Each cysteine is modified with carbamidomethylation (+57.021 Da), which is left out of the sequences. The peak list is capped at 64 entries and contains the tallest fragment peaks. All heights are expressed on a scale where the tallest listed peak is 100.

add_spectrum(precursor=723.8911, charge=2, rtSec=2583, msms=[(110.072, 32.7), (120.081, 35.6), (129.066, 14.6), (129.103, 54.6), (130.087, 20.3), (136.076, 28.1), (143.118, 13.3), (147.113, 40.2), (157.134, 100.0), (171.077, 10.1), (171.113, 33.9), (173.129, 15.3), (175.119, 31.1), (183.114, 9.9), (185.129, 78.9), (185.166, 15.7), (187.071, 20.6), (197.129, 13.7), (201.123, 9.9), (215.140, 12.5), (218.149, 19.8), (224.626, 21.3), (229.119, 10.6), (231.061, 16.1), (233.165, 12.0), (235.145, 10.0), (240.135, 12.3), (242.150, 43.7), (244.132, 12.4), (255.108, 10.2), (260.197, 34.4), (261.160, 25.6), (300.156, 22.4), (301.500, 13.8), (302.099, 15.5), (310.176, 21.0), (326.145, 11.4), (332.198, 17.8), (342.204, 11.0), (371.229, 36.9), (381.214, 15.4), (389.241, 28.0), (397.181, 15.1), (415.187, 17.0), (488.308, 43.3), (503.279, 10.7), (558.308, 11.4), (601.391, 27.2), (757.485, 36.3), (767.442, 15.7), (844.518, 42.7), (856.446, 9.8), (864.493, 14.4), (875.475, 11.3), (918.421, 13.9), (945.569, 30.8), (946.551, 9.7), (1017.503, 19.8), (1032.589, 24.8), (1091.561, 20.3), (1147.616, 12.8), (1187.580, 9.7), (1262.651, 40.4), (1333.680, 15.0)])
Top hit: IADDSTSGVIVELK, secure
Calculated mass: 1445.7613 Da
Intensity explained: 55%
Precursor neutral mass: 1445.768 Da
Cleavage: one end was not made by the enzyme
Order taken from the database: G8-V9
Ion assignments: 157.134 [a2+], 185.129 [b2+], 129.103 [y1-H2O+], 488.308 [y4+], 844.518 [y8+], 1262.651 [y12+], 147.113 [y1+], 371.229 [y3-H2O+], 757.485 [y7+], 260.197 [y2+], 945.569 [y9+], 389.241 [y3+], 601.391 [y5+], 1032.589 [y10+], 300.156 [b3+], 187.071 [int(AD)], 130.087 [y1-NH3+], 415.187 [b4+], 231.061 [int(DD)], 302.099 [int(ADD)], 1333.680 [y13+], 1147.616 [y11+], 244.132 [int(SGV)], 342.204 [int(IVE)], 229.119 [int(VE)], 201.123 [int(VE-CO)], 1187.580 [b12+]

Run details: Sample source (organism): Streptomyces peucetius subsp. caesius. Protease: trypsin. Instrument used: Q Exactive HF. Fragmentation used: HCD.